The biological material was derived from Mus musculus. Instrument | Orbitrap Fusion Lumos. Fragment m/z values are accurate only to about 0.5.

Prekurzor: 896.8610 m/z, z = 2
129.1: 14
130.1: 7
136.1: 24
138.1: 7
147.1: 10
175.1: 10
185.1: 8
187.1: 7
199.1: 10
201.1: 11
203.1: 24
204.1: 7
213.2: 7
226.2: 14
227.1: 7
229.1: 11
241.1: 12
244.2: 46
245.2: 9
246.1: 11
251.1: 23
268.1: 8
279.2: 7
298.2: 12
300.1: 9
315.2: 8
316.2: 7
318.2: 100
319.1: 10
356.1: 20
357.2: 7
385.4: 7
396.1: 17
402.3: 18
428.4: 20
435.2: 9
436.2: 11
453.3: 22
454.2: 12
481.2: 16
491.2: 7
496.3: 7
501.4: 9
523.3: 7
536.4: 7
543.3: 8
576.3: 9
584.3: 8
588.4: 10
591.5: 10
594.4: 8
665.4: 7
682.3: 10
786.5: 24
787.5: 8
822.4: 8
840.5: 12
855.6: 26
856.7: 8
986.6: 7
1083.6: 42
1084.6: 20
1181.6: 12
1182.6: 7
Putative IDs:
#1 SDDYMPMS[Phospho]PTSVSAPK (prob. 99%)
Modifications: phosphorylation on S8
Chemical formula: C72H114N17O30PS2
Precursor error: -1.2 ppm
Explained intensity: 62%
Bonds covered: 12 of 15
Protein's organism: Mus musculus
Residues whose order the peaks leave open: S1-D2, P6-M7, P9-T10
Fragment annotation:
129.1: 14 = y1-H2O
130.1: 7 = n/a
136.1: 24 = Imm-Y
138.1: 7 = n/a
147.1: 10 = y1
175.1: 10 = a2
185.1: 8 = b2-H2O
187.1: 7 = n/a
199.1: 10 = n/a
201.1: 11 = n/a
203.1: 24 = b2
204.1: 7 = n/a
213.2: 7 = n/a
226.2: 14 = y2-H2O
227.1: 7 = n/a
229.1: 11 = n/a
241.1: 12 = n/a
244.2: 46 = y2
245.2: 9 = n/a
246.1: 11 = n/a
251.1: 23 = n/a
268.1: 8 = n/a
279.2: 7 = n/a
298.2: 12 = y3-NH3
300.1: 9 = b3-H2O
315.2: 8 = y3
316.2: 7 = n/a
318.2: 100 = b3
319.1: 10 = n/a
356.1: 20 = n/a
357.2: 7 = n/a
385.4: 7 = n/a
396.1: 17 = n/a
402.3: 18 = y4
428.4: 20 = y9-H3PO4++
435.2: 9 = n/a
436.2: 11 = n/a
453.3: 22 = a4
454.2: 12 = n/a
481.2: 16 = b4
491.2: 7 = n/a
496.3: 7 = n/a
501.4: 9 = y5
523.3: 7 = n/a
536.4: 7 = n/a
543.3: 8 = n/a
576.3: 9 = n/a
584.3: 8 = a5
588.4: 10 = y6
591.5: 10 = y11++
594.4: 8 = n/a
665.4: 7 = n/a
682.3: 10 = n/a
786.5: 24 = y8
787.5: 8 = y8 M+1
822.4: 8 = b7-H2O
840.5: 12 = b7
855.6: 26 = y9-H3PO4
856.7: 8 = y9-H3PO4 M+1
986.6: 7 = y10-H3PO4
1083.6: 42 = y11-H3PO4
1084.6: 20 = n/a
1181.6: 12 = y11
1182.6: 7 = y11 M+1